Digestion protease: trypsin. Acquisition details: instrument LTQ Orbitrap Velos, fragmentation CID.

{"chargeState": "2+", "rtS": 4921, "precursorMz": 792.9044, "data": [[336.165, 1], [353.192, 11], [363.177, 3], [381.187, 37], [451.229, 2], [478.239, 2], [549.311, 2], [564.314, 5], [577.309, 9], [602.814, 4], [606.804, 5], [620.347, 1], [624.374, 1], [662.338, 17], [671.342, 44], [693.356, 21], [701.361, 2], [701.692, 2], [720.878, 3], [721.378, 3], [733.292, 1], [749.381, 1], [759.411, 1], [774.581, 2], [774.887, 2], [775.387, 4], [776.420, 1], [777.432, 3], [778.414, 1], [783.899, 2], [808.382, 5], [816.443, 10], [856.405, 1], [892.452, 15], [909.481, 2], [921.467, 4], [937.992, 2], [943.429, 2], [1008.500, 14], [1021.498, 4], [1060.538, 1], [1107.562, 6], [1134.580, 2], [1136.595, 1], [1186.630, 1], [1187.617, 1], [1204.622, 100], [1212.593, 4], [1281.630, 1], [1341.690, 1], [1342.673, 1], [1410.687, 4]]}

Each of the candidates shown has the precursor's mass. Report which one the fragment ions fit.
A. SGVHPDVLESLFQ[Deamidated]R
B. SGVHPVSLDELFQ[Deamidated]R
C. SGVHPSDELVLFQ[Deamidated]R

B, i.e. SGVHPVSLDELFQ[Deamidated]R. Matched b and y ion counts: 15 for A, 21 for B and 15 for C.

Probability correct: 0.98
Fragment assignments: {"y3 +FQ[Deamidated]R": 451.229, "y4 +L": 564.314, "y5 +E": 693.356, "y6 +D": 808.382, "y7 +L": 921.467, "y8 +S": 1008.500, "y9 +V": 1107.562, "y10 +P": 1204.622, "y10^2": 602.814, "y11 +H": 1341.690, "y11^2": 671.342, "y12^2 +V": 720.878, "y13^2 +G": 749.381, "b4": 381.187, "b5 +P": 478.239, "b6 +V": 577.309, "b8 +SL": 777.432, "b9 +D": 892.452, "b10 +E": 1021.498, "b11 +L": 1134.580, "b13 +FQ[Deamidated]": 1410.687, "y11-H2O^2": 662.338, "b4-H2O": 363.177, "b8-H2O": 759.411, "a4": 353.192, "a6": 549.311, "precursor-H2O^2": 783.899, "y12^2 M+1": 721.378}